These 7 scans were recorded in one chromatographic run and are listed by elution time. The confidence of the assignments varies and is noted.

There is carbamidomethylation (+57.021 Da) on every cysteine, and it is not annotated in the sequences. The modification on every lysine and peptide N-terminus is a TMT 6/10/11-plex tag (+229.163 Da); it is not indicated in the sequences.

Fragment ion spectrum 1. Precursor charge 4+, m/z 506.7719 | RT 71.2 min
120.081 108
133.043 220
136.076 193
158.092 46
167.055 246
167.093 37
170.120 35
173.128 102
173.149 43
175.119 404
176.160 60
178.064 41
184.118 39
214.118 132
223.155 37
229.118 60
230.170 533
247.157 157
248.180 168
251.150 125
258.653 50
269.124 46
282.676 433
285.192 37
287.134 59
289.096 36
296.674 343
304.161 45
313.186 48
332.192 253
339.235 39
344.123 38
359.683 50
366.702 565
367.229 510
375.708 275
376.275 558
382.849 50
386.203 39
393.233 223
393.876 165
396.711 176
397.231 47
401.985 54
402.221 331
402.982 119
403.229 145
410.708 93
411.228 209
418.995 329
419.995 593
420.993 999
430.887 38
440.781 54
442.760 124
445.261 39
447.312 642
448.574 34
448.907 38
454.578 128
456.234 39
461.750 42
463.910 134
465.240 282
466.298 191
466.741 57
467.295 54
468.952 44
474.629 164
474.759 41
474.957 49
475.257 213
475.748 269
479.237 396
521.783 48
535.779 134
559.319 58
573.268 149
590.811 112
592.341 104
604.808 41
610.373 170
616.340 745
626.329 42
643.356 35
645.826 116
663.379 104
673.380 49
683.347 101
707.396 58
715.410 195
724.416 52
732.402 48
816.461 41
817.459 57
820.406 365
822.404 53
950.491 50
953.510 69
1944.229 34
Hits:
  HVCGHHLHTVGGVVER isolated at M+1 - very high
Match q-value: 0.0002
Observed mass: 2023.058 Da (M+1 peak)
Fragment ions:
y6	616.340
intact tag	230.170
b1	367.229
y1	175.119
b6²⁺	479.237
b5	820.406
Imm-C(cam)	133.043
y7	715.410
b2	466.298
y3	403.229
b7²⁺	535.779
int VGG	214.118
b9-H2O²⁺	645.826
b4	683.347
b5²⁺	410.708
y9	953.510
y2-NH3	287.134
y5	559.319
y8 M+1	817.459
int VGGV	313.186
y1-NH3	158.092
y2	304.161
b3	626.329
y8	816.461
a1	339.235
y3-NH3	386.203
b1²⁺	184.118

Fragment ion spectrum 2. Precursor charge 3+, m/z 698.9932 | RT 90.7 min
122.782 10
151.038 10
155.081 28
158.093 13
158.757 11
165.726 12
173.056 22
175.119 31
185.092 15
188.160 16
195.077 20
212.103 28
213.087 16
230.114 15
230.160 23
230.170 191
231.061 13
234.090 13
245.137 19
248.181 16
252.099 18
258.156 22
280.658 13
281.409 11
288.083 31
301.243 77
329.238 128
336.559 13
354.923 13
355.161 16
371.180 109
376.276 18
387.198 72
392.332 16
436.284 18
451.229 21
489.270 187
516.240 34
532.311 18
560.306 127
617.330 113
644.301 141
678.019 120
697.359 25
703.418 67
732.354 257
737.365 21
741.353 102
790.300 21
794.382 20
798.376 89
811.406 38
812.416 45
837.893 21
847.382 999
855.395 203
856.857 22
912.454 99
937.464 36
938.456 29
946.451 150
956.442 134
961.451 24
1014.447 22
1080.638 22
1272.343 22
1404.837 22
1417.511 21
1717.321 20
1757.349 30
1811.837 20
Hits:
  VCAGDDVQTGGP(ox)GAEEMR isolated at M+1 - low
  VCAGDDVQTGGPGAEEM(ox)R isolated at M+1 - very low
Same sequence; the site is what is uncertain.
Observed mass: 2093.958 Da (M+1 peak)
Fragment ions under the best match:
b6	847.382
b5	732.354
intact tag	230.170
b2	489.270
b7	946.451
b1	329.238
b3	560.306
b4	617.330
a1	301.243
y1	175.119
int GDD	288.083
int QT-H2O	212.103
int GD	173.056
a3	532.311
int QT	230.114
int DD	231.061
y1-NH3	158.093

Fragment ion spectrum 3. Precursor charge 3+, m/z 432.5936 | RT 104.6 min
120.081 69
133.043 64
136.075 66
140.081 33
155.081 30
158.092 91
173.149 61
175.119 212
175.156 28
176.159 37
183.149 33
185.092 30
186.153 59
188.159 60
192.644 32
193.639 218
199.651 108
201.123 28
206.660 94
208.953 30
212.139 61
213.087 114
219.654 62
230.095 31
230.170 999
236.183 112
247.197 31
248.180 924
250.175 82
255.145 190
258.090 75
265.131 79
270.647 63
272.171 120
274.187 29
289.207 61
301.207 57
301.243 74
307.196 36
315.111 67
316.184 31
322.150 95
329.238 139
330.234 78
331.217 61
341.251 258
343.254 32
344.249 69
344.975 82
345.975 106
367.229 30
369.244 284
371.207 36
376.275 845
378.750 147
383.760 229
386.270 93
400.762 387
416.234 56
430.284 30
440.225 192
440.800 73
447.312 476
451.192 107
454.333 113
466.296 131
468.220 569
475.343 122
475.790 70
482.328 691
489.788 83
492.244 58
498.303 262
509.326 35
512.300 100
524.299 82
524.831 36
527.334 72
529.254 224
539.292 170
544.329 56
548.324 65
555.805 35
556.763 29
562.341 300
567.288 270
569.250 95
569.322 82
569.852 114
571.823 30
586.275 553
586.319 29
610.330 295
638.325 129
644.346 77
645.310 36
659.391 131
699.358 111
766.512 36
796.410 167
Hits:
  RLPLGPCPR isolated at M+1 - very high
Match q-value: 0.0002
Observed mass: 1294.759 Da (M+1 peak)
Fragment ions:
intact tag	230.170
b2-NH3	482.328
y5	586.275
b5²⁺	383.760
y4	529.254
b1²⁺	193.639
y1	175.119
y2-NH3	255.145
y7	796.410
y2	272.171
y6	699.358
b7²⁺	512.300
y5-NH3	569.250
b1	386.270
y1-NH3	158.092
y4²⁺	265.131
int GPC	315.111
Imm-C(cam)	133.043
b5	766.512

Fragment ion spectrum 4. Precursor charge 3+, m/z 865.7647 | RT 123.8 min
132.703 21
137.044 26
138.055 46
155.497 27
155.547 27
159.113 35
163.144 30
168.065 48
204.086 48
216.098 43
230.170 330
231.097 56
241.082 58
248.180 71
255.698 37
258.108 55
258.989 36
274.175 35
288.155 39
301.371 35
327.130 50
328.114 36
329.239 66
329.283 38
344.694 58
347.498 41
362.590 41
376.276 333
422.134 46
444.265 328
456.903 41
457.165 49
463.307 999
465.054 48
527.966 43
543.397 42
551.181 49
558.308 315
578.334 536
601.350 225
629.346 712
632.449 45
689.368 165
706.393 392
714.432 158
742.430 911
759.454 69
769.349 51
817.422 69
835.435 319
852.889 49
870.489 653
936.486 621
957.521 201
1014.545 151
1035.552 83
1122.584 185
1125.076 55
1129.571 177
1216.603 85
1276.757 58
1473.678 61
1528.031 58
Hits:
  VDNALQSGN(deam)SQESVTEQDSK - very high
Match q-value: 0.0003
Observed mass: 2594.272 Da
Fragment ions:
y2	463.307
b5	742.430
b4	629.346
b6	870.489
y6	936.486
y3	578.334
y4	706.393
y1	376.276
intact tag	230.170
b2	444.265
y5	835.435
b3	558.308
a4	601.350
b7	957.521
y8	1122.584
b9	1129.571
y4-NH3	689.368
a5	714.432
b8	1014.545
b10	1216.603
y7	1035.552
y5-H2O	817.422
b1	329.239
y4-H2O²⁺	344.694
int TE	231.097
int QE	258.108
int QS	216.098
int SVT	288.155

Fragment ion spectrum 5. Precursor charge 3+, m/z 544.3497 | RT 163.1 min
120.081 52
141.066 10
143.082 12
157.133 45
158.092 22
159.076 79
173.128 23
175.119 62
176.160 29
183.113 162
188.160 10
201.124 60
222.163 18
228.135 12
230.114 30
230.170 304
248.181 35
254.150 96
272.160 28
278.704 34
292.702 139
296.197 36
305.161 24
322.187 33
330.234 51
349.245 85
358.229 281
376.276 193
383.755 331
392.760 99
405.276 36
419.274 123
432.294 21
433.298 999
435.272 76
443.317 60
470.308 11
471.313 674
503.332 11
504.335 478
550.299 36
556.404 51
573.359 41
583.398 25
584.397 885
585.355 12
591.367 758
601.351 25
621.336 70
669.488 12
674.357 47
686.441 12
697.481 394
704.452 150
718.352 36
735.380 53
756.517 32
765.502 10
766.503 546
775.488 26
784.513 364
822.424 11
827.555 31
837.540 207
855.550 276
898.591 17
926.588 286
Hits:
  QLLLSAALSAGK isolated at M+1 - very high
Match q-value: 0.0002
Observed mass: 1630.027 Da (M+1 peak)
Fragment ions:
y2	433.298
b3	584.397
y4	591.367
b2	471.313
b5-H2O	766.503
y3	504.335
b4	697.481
b5	784.513
intact tag	230.170
b7	926.588
b1	358.229
b6	855.550
b6-H2O	837.540
y1	376.276
int LS-H2O	183.113
y5	704.452
int LSA-H2O	254.150
int SA	159.076
int LS	201.124
a2	443.317
a3	556.404
a1	330.234
y4-H2O	573.359
a5	756.517
a6	827.555
int SAA	230.114
int LSA	272.160
y6	775.488
int LS-CO	173.128
a7	898.591
a4	669.488
int AA	143.082
y5-H2O	686.441
int SA-H2O	141.066

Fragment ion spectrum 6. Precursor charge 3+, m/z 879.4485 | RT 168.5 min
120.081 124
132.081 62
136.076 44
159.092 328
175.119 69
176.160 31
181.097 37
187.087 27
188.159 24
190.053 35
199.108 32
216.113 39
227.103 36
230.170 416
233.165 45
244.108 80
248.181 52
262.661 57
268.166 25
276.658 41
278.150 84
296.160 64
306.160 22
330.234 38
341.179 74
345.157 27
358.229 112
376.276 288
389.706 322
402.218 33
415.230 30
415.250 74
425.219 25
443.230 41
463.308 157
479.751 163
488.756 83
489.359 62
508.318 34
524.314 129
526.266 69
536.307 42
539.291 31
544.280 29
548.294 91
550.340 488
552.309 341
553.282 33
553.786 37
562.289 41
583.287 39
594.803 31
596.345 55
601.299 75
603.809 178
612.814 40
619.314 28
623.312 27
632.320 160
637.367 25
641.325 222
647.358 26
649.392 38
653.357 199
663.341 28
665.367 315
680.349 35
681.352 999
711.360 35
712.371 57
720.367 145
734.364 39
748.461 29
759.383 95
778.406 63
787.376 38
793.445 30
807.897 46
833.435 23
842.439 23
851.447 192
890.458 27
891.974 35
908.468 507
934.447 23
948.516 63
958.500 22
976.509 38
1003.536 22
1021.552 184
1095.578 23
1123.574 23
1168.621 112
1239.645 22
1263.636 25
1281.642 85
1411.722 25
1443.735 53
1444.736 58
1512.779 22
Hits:
  QGHEPPTFTGWFLGWDSSK isolated at M+1 - very high
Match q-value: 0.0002
Observed mass: 2635.324 Da (M+1 peak)
Fragment ions:
b4	681.352
y6	908.468
y3	550.340
intact tag	230.170
b3	552.309
Imm-W	159.092
b5²⁺	389.706
y4	665.367
y1	376.276
b10²⁺	641.325
a4	653.357
y5	851.447
y7	1021.552
b9-H2O²⁺	603.809
b7-H2O²⁺	479.751
b10-H2O²⁺	632.320
y2	463.308
a3	524.314
Imm-F	120.081
y8	1168.621
b1	358.229
b10	1281.642
int PPT-H2O	278.150
b7²⁺	488.756
int GW	244.108
int PPTFTG	601.299
b2	415.250
b4²⁺	341.179
int PPT	296.160
b5	778.406
a7	948.516
b12²⁺	807.897
b8²⁺	562.289
int PPTF	443.230
b3²⁺	276.658
b9²⁺	612.814
int GW-CO	216.113
b11²⁺	734.364
a1	330.234
b7	976.509
b8-H2O²⁺ M+1	553.786
int PT-H2O	181.097
int EP	227.103
b8-H2O²⁺	553.282
int PT	199.108
int PPTFT	544.280
b4-H2O	663.341
int TGW	345.157
y6-H2O	890.458
y4-H2O	647.358
b10-H2O	1263.636
y10	1411.722
y5-H2O	833.435
a8	1095.578
b8	1123.574
b7-H2O	958.500
y11	1512.779
y7-H2O	1003.536

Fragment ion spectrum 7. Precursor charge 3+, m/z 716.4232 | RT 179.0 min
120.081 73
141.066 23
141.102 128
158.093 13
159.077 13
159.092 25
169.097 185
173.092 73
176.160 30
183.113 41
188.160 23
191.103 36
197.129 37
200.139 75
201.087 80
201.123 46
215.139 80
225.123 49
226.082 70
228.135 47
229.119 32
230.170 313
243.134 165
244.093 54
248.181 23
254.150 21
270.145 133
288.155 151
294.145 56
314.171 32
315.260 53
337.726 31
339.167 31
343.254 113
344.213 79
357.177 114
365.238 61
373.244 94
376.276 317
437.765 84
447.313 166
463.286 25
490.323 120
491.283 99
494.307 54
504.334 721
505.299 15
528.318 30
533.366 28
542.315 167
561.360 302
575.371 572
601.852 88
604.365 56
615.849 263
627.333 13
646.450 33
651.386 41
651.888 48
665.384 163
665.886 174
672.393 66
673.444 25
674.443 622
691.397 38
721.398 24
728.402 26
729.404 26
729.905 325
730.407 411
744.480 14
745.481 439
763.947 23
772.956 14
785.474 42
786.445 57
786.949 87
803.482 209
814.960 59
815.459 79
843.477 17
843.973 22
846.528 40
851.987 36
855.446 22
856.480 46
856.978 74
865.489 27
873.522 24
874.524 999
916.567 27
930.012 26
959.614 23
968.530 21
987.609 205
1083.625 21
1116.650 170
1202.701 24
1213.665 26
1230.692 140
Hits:
  LFALAELENIEVAGAK isolated at M+1 - very high
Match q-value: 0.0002
Observed mass: 2146.248 Da (M+1 peak)
Fragment ions:
b6	874.524
y3	504.334
b4	674.443
y4	575.371
b5	745.481
y1	376.276
intact tag	230.170
b3	561.360
y6	803.482
b7	987.609
b8	1116.650
y2	447.313
int EL	243.134
b9	1230.692
b2	490.323
int LEN	357.177
b1	343.254
int EL-CO	215.139
int AE	201.087
int NI-CO	200.139
int AE-CO	173.092
Imm-F	120.081
int EN-H2O	226.082
int EN	244.093
a1	315.260
int EL-H2O	225.123
int NI	228.135
int EV-CO	201.123
y6-H2O	785.474
a6	846.528
a4	646.450
int EV	229.119
int LAE	314.171
y5²⁺	337.726
int LEN-H2O	339.167
a3	533.366
y7	916.567
b9-NH3	1213.665
y12-NH3²⁺	728.402
a9	1202.701
a7	959.614

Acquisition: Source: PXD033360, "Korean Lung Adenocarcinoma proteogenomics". The sample analysed here came from Homo sapiens. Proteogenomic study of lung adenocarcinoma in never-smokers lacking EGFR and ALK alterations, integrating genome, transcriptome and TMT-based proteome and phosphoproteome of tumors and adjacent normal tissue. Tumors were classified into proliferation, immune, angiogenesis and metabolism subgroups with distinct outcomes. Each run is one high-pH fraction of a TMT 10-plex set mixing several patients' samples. Sample details: material: lung tissue; clinical group: never-smoker lung adenocarcinoma without EGFR or ALK alteration; extract: tryptic peptides, high-pH reversed-phase fraction, global proteome; fraction: 12. The digesting enzyme was trypsin. Instrument: Q Exactive; fragmentation: HCD.